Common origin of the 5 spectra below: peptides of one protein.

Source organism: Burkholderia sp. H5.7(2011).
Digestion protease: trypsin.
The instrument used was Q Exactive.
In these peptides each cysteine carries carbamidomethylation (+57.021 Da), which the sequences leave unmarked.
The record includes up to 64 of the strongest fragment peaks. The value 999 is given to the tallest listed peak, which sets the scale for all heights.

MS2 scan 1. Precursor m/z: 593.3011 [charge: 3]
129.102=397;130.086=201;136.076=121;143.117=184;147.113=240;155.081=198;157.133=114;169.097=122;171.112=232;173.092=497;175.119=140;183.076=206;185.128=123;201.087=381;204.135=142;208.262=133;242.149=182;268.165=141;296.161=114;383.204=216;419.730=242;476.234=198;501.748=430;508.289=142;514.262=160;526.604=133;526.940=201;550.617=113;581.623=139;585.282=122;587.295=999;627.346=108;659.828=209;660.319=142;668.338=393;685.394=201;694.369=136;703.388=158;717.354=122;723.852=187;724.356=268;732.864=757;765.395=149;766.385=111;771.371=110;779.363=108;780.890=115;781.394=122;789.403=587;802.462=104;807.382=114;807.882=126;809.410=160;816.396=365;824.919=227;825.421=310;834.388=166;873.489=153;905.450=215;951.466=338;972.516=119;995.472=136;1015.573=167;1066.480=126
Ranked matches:
1) EAIELRDGEAGRYNGK	confident
Fragment ions: [(587.295, "precursor-H2O+++"), (732.864, "y13++"), (789.403, "y14++"), (173.092, "a2"), (129.102, "y1-H2O"), (668.338, "y12++"), (201.087, "b2"), (816.396, "b15++"), (951.466, "y9"), (825.421, "y15++ 13C"), (724.356, "y13-NH3++"), (147.113, "y1"), (824.919, "y15++"), (383.204, "y7++"), (659.828, "y12-NH3++"), (183.076, "b2-H2O"), (130.086, "y1-NH3"), (526.940, "y14+++ 13C"), (476.234, "y9++"), (723.852, "y13-H2O++"), (809.410, "b7-H2O"), (514.262, "internal-ELRD"), (765.395, "y7"), (204.135, "y2"), (694.369, "y6"), (995.472, "b9-H2O"), (526.604, "y14+++"), (807.882, "b15-NH3++"), (1066.480, "y10"), (185.128, "internal-AI"), (781.394, "y14-NH3++ 13C"), (136.076, "imm. Y"), (780.890, "y14-NH3++"), (296.161, "b3-H2O"), (157.133, "internal-AI-CO"), (807.382, "b15-H2O++"), (779.363, "b14-NH3++")]

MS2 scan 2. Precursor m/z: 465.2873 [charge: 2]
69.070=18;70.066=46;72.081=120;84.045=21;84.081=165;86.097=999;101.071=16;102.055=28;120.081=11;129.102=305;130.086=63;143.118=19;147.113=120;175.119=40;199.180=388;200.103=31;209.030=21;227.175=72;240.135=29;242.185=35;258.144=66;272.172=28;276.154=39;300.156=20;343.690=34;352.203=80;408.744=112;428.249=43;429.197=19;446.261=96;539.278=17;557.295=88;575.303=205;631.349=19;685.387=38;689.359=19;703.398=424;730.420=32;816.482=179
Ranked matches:
1) ILKEGIEK	confident
Fragment ions: [(86.097, "imm. L/I"), (703.398, "y6"), (199.180, "a2"), (129.102, "y1-H2O"), (575.303, "y5"), (816.482, "y7"), (84.081, "imm. K-NH3"), (147.113, "y1"), (408.744, "y7++"), (446.261, "y4"), (557.295, "y5-H2O"), (352.203, "y6++"), (227.175, "b2"), (258.144, "y2-H2O"), (130.086, "y1-NH3"), (428.249, "y4-H2O"), (276.154, "y2"), (685.387, "y6-H2O"), (242.185, "internal-LK"), (343.690, "y6-NH3++"), (102.055, "imm. E"), (84.045, "imm. E-H2O"), (300.156, "internal-EGI"), (429.197, "internal-EGIE")]

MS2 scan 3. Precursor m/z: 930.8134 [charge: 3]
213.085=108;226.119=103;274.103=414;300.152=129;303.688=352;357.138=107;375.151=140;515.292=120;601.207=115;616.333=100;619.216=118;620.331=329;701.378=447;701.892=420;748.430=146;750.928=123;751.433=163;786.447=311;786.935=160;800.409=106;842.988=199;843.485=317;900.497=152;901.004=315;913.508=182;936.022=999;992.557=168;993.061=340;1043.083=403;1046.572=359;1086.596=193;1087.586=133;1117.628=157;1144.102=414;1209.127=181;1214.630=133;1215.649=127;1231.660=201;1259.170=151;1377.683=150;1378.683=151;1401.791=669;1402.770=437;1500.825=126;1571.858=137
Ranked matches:
1) SGETEDSTIADIAVGLNAGQIKTGSLSR	confident
Fragment ions: [(936.022, "y19++"), (1401.791, "y14"), (274.103, "b3"), (1144.102, "y23++"), (1043.083, "y21++"), (993.061, "y20++ 13C"), (620.331, "y6"), (843.485, "y17++ 13C"), (901.004, "y18++ 13C"), (786.447, "y16++"), (1231.660, "y12"), (842.988, "y17++"), (1086.596, "y22++"), (992.557, "y20++"), (751.433, "y15++ 13C"), (1117.628, "y11"), (900.497, "y18++"), (1259.170, "y25++"), (748.430, "y7"), (375.151, "b4"), (1571.858, "y16"), (1214.630, "y12-NH3"), (300.152, "internal-IAD"), (1500.825, "y15"), (750.928, "y15++"), (515.292, "y10-NH3++"), (619.216, "b6"), (601.207, "b6-H2O"), (357.138, "b4-H2O"), (616.333, "y12++")]

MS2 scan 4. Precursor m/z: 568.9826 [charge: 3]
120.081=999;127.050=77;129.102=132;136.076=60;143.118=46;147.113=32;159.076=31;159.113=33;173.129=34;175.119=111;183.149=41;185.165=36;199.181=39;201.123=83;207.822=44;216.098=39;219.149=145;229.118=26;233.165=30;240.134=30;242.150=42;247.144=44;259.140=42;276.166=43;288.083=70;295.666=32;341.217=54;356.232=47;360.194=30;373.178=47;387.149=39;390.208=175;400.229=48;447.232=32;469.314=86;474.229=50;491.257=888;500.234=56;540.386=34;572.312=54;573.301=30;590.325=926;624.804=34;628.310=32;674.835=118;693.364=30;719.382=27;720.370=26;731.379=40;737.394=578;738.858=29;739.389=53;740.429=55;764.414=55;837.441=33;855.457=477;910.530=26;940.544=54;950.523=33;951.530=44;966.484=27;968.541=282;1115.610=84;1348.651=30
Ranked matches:
1) KVQLVGDDLFVTNTR	confident
Fragment ions: [(120.081, "imm. F"), (590.325, "y5"), (491.257, "y4"), (737.394, "y6"), (855.457, "b8"), (968.541, "b9"), (390.208, "y3"), (219.149, "internal-FV-CO"), (175.119, "y1"), (469.314, "b4"), (1115.610, "b10"), (201.123, "internal-VT"), (288.083, "internal-GDD"), (740.429, "b7"), (341.217, "internal-VQL"), (572.312, "y5-H2O"), (940.544, "a9"), (739.389, "y13++"), (474.229, "y4-NH3"), (356.232, "b3"), (247.144, "internal-FV"), (276.166, "y2"), (242.150, "internal-QL"), (259.140, "y2-NH3"), (387.149, "internal-VGDD"), (216.098, "internal-TN"), (173.129, "internal-VT-CO"), (837.441, "b8-H2O"), (950.523, "b9-H2O"), (295.666, "y5++"), (360.194, "y6-H2O++"), (573.301, "y5-NH3"), (719.382, "y6-H2O"), (720.370, "y6-NH3"), (229.118, "internal-DL")]

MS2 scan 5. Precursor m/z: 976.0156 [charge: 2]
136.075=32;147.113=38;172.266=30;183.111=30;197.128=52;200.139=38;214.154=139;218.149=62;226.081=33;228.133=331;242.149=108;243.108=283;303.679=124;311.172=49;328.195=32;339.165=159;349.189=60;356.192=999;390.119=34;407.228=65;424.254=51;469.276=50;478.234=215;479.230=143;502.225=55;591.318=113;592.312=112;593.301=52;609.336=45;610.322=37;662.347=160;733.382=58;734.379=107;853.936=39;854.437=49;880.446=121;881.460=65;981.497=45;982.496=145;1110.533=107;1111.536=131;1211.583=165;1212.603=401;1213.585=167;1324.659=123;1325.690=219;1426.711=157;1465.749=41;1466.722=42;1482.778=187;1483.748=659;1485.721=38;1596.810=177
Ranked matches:
1) INQIGTLTETFAAIEMAK	confident
Fragment ions: [(356.192, "b3"), (228.133, "b2"), (243.108, "internal-NQ"), (478.234, "y4"), (1482.778, "y14"), (1211.583, "y11"), (662.347, "y6"), (339.165, "b3-NH3"), (214.154, "internal-QI-CO"), (1111.536, "y10 13C"), (1324.659, "y12"), (880.446, "y8"), (591.318, "y5"), (242.149, "internal-QI"), (1110.533, "y10"), (218.149, "y2"), (349.189, "y3"), (733.382, "y7"), (469.276, "b4"), (854.437, "y16-NH3++ 13C"), (981.497, "y9"), (609.336, "b6-H2O"), (1465.749, "y14-NH3"), (853.936, "y16-NH3++"), (200.139, "a2"), (147.113, "y1"), (610.322, "b6-NH3"), (328.195, "a3")]

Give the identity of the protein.
Enolase (eno, A0AA88Z326, Burkholderia cepacia).

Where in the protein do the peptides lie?
EAIELRDGEAGRYNGK (47-62), KVQLVGDDLFVTNTR (306-320), ILKEGIEK (321-328), INQIGTLTETFAAIEMAK (338-355), SGETEDSTIADIAVGLNAGQIKTGSLSR (367-394).

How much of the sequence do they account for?
20%, that is 85 of 427 residues.